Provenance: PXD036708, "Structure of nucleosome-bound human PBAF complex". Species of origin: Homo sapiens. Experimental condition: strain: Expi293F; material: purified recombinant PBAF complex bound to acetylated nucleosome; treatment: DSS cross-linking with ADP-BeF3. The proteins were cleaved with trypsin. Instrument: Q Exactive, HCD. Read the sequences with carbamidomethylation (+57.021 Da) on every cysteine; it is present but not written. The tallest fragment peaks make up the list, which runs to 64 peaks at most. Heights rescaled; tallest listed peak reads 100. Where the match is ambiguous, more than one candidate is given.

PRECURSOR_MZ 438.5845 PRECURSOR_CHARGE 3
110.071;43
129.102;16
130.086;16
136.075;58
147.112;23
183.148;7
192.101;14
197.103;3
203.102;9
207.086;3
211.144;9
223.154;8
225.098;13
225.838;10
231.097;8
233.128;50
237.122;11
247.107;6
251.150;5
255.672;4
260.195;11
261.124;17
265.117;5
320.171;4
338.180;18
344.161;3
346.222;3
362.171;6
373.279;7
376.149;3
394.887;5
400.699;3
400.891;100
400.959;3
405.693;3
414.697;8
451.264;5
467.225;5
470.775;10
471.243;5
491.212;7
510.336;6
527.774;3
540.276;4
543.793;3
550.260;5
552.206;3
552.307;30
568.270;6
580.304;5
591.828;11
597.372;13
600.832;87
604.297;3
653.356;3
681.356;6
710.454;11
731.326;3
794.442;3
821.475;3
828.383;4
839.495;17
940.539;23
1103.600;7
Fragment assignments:
| m/z | ion |
|---|---|
| 400.891 | y10³⁺ |
| 600.832 | y10²⁺ |
| 136.075 | Y immonium |
| 233.128 | internal-PY-CO |
| 110.071 | H immonium |
| 552.307 | y9²⁺ |
| 147.112 | y1 |
| 940.539 | y8 |
| 338.180 | internal-LSH |
| 261.124 | internal-PY |
| 839.495 | y7 |
| 129.102 | y1-H2O |
| 130.086 | y1-NH3 |
| 225.098 | internal-SH |
| 597.372 | y5 |
| 237.122 | internal-YT-CO |
| 710.454 | y6 |
| 260.195 | y2 |
| 591.828 | y10-H2O²⁺ |
| 470.775 | y8²⁺ |
| 211.144 | b2 |
| 203.102 | internal-TE-CO |
| 231.097 | internal-TE |
| 223.154 | internal-HI-CO |
| 491.212 | internal-PYTE |
| 373.279 | y3 |
| 1103.600 | y9 |
| 183.148 | a2 |
| 510.336 | y4 |
| 247.107 | internal-YT-H2O |
| 362.171 | internal-PYT |
| 251.150 | internal-HI |
| 471.243 | b8²⁺ |
| 265.117 | internal-YT |
| 451.264 | internal-LSHI |
| 467.225 | internal-ELSH |
| 255.672 | y4²⁺ |
| 320.171 | internal-LSH-H2O |
| 197.103 | internal-SH-CO |
| 344.161 | internal-PYT-H2O |
| 821.475 | y7-H2O |
| 527.774 | b9²⁺ |
| 604.297 | b5 |
| 543.793 | y9-NH3²⁺ |
| 207.086 | internal-SH-H2O |
Peptide candidates:
* IPYTELSHIIK, 99%
Modifications: none
Chemical formula: C62H100N14O17
Calculated mass: 1312.7391 Da
Explained intensity: 88%
Backbone bonds with an ion: 10 of 10
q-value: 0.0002
Source protein: Histone acetyltransferase KAT2A (KAT2A, Q92830)
Position in protein: 659-669
Taxon: Homo sapiens
Measured neutral mass: 1312.732 Da
Residues whose order the peaks leave open: none